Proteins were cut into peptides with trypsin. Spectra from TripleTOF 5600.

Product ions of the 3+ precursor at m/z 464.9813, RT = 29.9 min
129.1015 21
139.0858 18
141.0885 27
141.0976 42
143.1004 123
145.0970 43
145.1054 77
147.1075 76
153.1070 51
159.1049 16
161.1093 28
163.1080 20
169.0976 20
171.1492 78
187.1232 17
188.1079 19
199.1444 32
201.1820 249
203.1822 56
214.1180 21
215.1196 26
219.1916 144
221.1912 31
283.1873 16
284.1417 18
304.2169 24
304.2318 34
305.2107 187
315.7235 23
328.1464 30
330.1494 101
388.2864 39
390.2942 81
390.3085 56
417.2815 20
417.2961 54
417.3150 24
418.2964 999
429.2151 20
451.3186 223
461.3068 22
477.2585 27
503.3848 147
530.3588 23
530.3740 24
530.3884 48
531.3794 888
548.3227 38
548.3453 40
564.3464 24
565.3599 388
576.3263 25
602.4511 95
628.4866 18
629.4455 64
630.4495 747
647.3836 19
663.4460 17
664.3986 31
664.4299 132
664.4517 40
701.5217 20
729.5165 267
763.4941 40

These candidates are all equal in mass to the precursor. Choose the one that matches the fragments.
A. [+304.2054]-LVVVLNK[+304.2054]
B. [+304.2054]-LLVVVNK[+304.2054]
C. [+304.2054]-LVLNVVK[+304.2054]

The answer is B, [+304.2054]-LLVVVNK[+304.2054]. Matched b and y ions per candidate: 4 for A, 9 for B and 4 for C.

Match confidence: 0.99
Fragment assignments: y1 at 451.3186; y2 at 565.3599; y2++ at 283.1873; y3 at 664.4299; y4 at 763.4941; b1 at 418.2964; b2 at 531.3794; b3 at 630.4495; b4 at 729.5165; a2 at 503.3848; a3 at 602.4511; a4 at 701.5217; int. VV-CO at 171.1492; int. VV at 199.1444; int. VN at 214.1180; tag ion at 305.2107